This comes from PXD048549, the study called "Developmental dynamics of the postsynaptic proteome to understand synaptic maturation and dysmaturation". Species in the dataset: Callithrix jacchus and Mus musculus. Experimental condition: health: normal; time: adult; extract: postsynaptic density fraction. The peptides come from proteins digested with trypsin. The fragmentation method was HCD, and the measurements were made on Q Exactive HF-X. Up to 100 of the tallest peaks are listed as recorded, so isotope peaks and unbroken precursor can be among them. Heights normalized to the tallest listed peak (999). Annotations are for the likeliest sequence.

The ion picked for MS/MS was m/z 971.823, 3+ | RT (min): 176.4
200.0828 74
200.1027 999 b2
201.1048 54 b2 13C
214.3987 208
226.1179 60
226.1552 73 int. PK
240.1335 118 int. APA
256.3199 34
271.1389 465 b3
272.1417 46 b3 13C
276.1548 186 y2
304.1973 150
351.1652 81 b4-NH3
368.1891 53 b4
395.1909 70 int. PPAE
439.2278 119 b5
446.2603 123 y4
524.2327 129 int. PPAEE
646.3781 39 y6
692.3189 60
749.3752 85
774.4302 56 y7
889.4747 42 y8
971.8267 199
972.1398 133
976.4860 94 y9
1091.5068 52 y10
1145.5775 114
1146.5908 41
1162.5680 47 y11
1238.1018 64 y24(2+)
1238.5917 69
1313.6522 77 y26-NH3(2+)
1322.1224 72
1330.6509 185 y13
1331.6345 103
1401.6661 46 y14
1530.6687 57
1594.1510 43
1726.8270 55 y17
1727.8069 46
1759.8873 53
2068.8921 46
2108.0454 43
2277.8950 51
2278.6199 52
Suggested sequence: AQAPAPPAEEPKPVEAPAAN(deam)SDQTVAVKE
Est. probability: 98%
Next best: nothing close
Matched intensity: 65%; Species: Callithrix jacchus; Neutral mass: 2912.447 Da; Residues whose order the peaks leave open: A1-Q2, P6-K12, P13-E15, P17-A18, T24-V25, A26-V27, K28-E29